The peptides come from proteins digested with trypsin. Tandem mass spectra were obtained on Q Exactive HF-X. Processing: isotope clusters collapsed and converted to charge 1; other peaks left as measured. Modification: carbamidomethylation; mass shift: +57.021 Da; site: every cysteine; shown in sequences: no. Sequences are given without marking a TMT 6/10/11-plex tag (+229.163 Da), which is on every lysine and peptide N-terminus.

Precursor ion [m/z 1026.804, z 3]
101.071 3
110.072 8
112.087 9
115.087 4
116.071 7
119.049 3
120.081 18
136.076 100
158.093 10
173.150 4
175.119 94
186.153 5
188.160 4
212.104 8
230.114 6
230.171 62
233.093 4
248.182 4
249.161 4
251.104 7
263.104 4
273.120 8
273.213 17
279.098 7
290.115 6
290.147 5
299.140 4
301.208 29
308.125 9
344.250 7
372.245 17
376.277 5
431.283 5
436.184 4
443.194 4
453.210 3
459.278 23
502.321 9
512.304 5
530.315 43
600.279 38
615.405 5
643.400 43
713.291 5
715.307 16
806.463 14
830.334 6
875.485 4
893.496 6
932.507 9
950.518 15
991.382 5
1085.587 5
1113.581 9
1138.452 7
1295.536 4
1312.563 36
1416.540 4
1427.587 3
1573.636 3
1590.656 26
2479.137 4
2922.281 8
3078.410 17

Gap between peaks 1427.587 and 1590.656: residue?
Spacing 163.069 -> tyrosine (Y), residue mass 163.063.

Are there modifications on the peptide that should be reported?
Modifications to report: none.

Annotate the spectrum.
175.119 -> y1, 290.147 -> y2, 453.210 -> y3, 600.279 -> y4, 715.307 -> y5, 830.334 -> y6, 1312.563 -> y9, 1427.587 -> y10, 1590.656 -> y11, 301.208 -> b1, 372.245 -> b2, 459.278 -> b3, 530.315 -> b4, 643.400 -> b5, 806.463 -> b6, 893.496 -> b7, 950.518 -> b8, 1113.581 -> b9, 2479.137 -> b19, 158.093 -> y1-NH3, 273.120 -> y2-NH3, 436.184 -> y3-NH3, 1295.536 -> y9-NH3, 1573.636 -> y11-NH3, 512.304 -> b4-H2O, 875.485 -> b7-H2O, 932.507 -> b8-H2O, 273.213 -> a1, 344.250 -> a2, 431.283 -> a3, 502.321 -> a4, 615.405 -> a5, 1085.587 -> a9, 3078.410 -> precursor, 212.104 -> int. ASA-H2O, 230.114 -> int. ASA, 233.093 -> int. YS-H2O, 251.104 -> int. YS, 263.104 -> int. FD, 279.098 -> int. DY, 290.115 -> int. YSG-H2O, 308.125 -> int. YSG, 112.087 -> imm. R-NH3, 120.081 -> imm. F, 136.076 -> imm. Y, 230.171 -> intact tag

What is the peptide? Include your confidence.
AASAIYSGYIFDYDYYRDDFYDR
Certainty: high